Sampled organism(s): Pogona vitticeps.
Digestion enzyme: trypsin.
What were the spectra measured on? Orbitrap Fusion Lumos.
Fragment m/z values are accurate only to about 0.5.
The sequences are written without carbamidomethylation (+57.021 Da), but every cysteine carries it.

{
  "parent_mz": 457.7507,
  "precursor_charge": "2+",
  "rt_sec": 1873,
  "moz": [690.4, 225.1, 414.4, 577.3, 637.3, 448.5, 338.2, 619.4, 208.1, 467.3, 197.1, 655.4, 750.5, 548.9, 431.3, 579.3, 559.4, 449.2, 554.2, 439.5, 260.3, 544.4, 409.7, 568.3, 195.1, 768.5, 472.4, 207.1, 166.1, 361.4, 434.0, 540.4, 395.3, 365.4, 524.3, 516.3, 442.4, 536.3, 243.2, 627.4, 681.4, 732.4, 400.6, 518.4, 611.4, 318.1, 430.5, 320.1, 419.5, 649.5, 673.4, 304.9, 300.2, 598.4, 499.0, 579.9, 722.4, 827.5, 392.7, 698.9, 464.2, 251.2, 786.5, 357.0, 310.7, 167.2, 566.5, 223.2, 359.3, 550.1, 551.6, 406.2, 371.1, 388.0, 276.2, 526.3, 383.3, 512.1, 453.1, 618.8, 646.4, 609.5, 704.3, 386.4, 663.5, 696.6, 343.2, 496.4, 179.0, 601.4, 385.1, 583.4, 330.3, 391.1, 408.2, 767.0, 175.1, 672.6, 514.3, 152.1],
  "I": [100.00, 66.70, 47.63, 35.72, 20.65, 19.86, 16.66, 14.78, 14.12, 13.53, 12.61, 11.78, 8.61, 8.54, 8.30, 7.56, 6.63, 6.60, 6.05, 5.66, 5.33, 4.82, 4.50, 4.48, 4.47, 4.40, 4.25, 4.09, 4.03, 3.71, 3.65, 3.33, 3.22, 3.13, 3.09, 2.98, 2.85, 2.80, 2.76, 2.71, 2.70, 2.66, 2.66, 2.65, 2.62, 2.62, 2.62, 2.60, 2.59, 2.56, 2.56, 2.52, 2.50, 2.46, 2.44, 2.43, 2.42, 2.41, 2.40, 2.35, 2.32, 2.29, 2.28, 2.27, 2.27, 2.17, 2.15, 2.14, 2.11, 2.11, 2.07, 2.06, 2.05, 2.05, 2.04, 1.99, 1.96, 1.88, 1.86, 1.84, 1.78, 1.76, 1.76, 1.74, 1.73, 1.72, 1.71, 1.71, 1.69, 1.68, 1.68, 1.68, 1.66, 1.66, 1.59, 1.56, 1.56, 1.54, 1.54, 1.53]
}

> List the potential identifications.
#1 SHIESTLK | near certain

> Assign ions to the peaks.
a2 (197.1), b2-18 (207.1), b2-17 (208.1), b2 (225.1), y2-17 (243.2), y2 (260.3), b3-18 (320.1), b3 (338.2), y3 (361.4), y7^2 (414.4), y4-17 (431.3), b4 (467.3), b5-18 (536.3), y5-18 (559.4), y5 (577.3), b6-18 (637.3), b6 (655.4), y6-17 (673.4), y6 (690.4), b7-18 (750.5), b7 (768.5), y7 (827.5)

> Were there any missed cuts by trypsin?
Missed cleavages: none.

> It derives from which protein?
Sarcalumenin isoform X1 (SRL, A0ABM5F115), residues 531 to 538.

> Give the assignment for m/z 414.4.
m/z 414.4 is due to y7^2, that is, the last 7 residues (HIESTLK), charge 2+.